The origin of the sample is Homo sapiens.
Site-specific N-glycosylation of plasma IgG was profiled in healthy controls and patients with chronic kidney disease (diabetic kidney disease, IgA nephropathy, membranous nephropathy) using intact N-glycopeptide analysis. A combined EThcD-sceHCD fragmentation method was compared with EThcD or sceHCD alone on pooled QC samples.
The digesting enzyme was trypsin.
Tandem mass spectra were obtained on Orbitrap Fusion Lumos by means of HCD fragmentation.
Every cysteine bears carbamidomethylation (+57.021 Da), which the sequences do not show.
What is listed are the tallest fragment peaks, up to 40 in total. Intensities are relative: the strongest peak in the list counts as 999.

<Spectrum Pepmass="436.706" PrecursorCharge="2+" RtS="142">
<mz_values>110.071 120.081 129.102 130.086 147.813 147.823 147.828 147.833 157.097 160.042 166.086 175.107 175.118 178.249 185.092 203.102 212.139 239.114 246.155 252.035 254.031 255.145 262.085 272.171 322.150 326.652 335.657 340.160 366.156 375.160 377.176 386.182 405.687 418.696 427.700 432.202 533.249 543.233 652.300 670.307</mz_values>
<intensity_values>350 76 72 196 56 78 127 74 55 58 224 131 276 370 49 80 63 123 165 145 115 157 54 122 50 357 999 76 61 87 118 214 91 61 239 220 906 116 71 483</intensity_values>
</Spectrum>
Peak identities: 175.118 is y1 | 272.171 is y2 | 432.202 is y3 | 533.249 is y4 | 670.307 is y5 | 335.657 is y5^2 | 386.182 is y6^2 | 203.102 is b2 | 340.160 is b3 | 255.145 is y2-NH3 | 652.300 is y5-H2O | 326.652 is y5-H2O^2 | 377.176 is y6-H2O^2 | 185.092 is b2-H2O | 322.150 is b3-H2O | 175.107 is a2 | 427.700 is precursor-H2O^2 | 239.114 is internal TH | 262.085 is internal TC | 110.071 is imm. H
Call: TTHTCPR
Conf.: 0.99
Molecular formula: C34H57N13O12S; Calculated monoisotopic mass: 871.3970 Da; Share of listed intensity explained: 69%; Bonds covered: 6 of 6; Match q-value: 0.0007; Species: Homo sapiens; Neutral mass: 871.397 Da; Peptide ends: one end was not made by the enzyme; Residues the ladder does not order: none